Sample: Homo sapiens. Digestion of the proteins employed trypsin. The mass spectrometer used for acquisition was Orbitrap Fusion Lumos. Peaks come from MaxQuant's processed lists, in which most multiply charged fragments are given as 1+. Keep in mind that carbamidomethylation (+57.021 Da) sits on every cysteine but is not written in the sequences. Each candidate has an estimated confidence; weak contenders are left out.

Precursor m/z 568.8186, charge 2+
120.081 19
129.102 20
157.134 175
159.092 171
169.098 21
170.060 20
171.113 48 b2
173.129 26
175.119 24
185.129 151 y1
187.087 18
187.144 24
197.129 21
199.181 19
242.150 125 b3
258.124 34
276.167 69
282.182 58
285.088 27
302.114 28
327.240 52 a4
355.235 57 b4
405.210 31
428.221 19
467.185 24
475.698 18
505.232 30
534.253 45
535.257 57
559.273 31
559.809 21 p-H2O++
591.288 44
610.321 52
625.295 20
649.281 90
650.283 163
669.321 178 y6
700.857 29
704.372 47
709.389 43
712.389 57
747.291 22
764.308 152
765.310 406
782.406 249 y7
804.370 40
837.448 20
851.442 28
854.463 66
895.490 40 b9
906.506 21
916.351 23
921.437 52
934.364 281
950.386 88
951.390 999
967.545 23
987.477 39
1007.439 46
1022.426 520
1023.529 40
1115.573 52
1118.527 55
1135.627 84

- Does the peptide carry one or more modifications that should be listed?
  Yes. Modification list: a heavy SILAC label on R11.

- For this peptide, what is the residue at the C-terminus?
  That is arginine (R).

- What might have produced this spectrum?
  LGAILTPNDGR(+10.01) (0.99)

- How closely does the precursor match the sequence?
  Calculated m/z: 568.8185; error: +0.1 ppm.

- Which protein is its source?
  Integrin beta-2 (ITGB2, P05107), residues 275 to 285.